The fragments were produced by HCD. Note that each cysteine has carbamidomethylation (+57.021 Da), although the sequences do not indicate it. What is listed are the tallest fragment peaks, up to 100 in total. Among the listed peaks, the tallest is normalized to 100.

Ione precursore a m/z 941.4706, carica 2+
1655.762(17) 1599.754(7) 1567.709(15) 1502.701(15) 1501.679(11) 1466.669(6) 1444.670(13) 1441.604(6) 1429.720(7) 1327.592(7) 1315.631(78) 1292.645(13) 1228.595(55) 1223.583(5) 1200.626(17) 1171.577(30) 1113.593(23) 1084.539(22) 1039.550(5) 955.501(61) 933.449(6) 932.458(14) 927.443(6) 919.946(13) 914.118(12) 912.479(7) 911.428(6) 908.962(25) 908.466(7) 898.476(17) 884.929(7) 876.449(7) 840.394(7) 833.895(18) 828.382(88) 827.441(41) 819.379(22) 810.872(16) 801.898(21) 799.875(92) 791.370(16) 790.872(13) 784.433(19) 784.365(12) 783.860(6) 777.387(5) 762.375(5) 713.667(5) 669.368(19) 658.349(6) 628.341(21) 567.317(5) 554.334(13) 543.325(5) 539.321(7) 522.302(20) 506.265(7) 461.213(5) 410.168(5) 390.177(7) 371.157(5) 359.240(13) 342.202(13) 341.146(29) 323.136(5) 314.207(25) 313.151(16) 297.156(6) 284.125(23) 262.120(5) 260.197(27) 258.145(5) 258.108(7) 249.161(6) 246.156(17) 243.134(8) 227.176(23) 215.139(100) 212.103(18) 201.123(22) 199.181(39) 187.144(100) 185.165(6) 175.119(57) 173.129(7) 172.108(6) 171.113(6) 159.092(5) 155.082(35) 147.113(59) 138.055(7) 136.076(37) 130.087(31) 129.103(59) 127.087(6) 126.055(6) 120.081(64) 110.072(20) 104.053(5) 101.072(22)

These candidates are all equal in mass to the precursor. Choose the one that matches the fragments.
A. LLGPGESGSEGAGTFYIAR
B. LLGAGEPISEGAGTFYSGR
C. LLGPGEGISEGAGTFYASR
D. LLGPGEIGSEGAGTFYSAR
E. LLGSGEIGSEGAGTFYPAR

The answer is LLGPGESGSEGAGTFYIAR, option A.

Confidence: high
Annotation: 175.12 y1; 246.16 y2; 359.24 y3; 522.30 y4; 669.37 y5; 827.44 y7; 898.48 y8; 955.50 y9; 1084.54 y10; 1171.58 y11; 1228.60 y12; 1315.63 y13; 1444.67 y14; 1501.68 y15; 799.88 y16^2+; 1655.76 y17; 828.38 y17^2+; 884.93 y18^2+; 227.18 b2; 567.32 b6; 927.44 b10; 790.87 y16-H2O^2+; 791.37 y16-NH3^2+; 819.38 y17-H2O^2+; 199.18 a2; 539.32 a6; 932.46 prec-H2O^2+; 127.09 internal GP-CO; 155.08 internal GP; 171.11 internal LG; 212.10 internal GPG; 258.11 internal EGA; 284.13 internal PGE; 341.15 internal GPGE; 371.16 internal PGES; 120.08 F immonium; 136.08 Y immonium